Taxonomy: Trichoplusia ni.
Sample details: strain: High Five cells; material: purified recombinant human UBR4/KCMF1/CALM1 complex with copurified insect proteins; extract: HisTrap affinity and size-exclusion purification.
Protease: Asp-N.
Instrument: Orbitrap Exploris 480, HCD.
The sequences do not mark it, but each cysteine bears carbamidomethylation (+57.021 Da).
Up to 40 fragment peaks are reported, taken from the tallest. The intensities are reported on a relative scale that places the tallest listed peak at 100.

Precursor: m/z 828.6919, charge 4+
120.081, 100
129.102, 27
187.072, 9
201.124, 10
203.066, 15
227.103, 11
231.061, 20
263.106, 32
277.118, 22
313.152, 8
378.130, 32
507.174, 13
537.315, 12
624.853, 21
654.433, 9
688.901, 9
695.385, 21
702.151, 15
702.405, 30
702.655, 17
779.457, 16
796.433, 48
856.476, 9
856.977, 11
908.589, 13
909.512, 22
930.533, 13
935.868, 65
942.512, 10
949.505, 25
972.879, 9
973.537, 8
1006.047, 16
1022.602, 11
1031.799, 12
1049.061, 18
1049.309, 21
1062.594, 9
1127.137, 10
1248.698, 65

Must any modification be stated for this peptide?
No modifications to list.

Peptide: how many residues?
29 residues.

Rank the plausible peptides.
{"DDFEPNTIKKLLGESFTKPEIITSAYKAR": "firm"}

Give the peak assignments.
537.315 [y4], 695.385 [y6], 796.433 [y7], 909.512 [y8], 1022.602 [y9], 1248.698 [y11], 624.853 [y11^2+], 688.901 [y12^2+], 856.476 [y15^2+], 949.505 [y17^2+], 1006.047 [y18^2+], 1062.594 [y19^2+], 935.868 [y25^3+], 231.061 [b2], 378.130 [b3], 507.174 [b4], 203.066 [a2], 187.072 [int(GE)], 227.103 [int(EP)], 277.118 [int(FE)], 313.152 [int(PNT)], 120.081 [imm. F], 856.977 [y15^2+ isotope]

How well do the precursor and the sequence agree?
That is an error of -1.9 ppm, since the calculated m/z is 828.6935.